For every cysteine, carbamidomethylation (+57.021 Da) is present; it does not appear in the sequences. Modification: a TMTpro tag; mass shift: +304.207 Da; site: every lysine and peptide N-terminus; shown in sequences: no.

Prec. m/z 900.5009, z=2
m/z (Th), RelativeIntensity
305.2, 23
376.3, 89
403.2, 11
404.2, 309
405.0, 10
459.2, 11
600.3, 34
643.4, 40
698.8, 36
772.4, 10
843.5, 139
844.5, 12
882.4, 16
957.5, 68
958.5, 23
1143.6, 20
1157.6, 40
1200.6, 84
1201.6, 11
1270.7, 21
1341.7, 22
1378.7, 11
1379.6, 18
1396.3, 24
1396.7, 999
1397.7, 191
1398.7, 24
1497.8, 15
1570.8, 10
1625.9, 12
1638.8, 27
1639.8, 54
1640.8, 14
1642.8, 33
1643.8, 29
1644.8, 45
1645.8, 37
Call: VPVGGQDAELAGVQR
Probability: 0.99
Mods: only the fixed ones
Formula: C71[13C]7H131N21[15N]2O25
Calculated mass: 1798.9862 Da
Error: +0.6 ppm
Share of listed intensity explained: 86%
Species: Streptomyces formicae
Order taken from the database: P2-V3, G5-D7
Assignments: 376.3 a1, 404.2 b1, 405.0 b1 13C, 459.2 y4, 600.3 b3, 643.4 y6, 698.8 y14^2+, 772.4 y7, 843.5 y8, 844.5 y8 13C, 957.5 b7, 1143.6 y11, 1157.6 b9, 1200.6 y12, 1201.6 y12 13C, 1270.7 b10, 1341.7 b11, 1378.7 y14-H2O, 1396.7 y14, 1397.7 y14 13C, 1398.7 b12, 1497.8 b13, 1625.9 b14

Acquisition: Organism: Streptomyces formicae. The sample: material: whole-cell biomass; medium: SFM agar; time: 5 days growth. Proteins were digested with trypsin. The spectra come from Orbitrap Eclipse, and fragmentation was by CID. Expect fragment mass errors of up to 0.5 m/z.